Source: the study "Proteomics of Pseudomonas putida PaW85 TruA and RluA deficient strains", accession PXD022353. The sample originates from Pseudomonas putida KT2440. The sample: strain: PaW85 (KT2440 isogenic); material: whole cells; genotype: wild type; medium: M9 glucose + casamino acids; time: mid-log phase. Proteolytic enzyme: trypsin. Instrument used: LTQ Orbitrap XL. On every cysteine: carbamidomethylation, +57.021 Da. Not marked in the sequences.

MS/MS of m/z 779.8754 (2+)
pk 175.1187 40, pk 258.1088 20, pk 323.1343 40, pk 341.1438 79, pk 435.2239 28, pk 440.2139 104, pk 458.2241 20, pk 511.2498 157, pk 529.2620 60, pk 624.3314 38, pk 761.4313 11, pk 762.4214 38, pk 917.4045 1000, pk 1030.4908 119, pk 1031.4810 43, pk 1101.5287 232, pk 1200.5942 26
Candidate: EGATVAIPNEGSNSGR (confidence 90%)
Modifications: none
Calculated monoisotopic mass: 1557.7383 Da
Precursor error: -1.3 ppm
Cleavages seen: 6 of 15
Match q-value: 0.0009
Taxon: Pseudomonas putida
Measured neutral mass: 1557.736 Da
Residues the ladder does not order: E1-A3, P8-G15
Peak annotations: y1 at 175.1187 | b3 at 258.1088 | b4-18 at 341.1438 | b5-18 at 440.2139 | b5 at 458.2241 | b6-18 at 511.2498 | b6 at 529.2620 | b7-18 at 624.3314 | y9 at 917.4045 | y10 at 1030.4908 | y11 at 1101.5287 | y12 at 1200.5942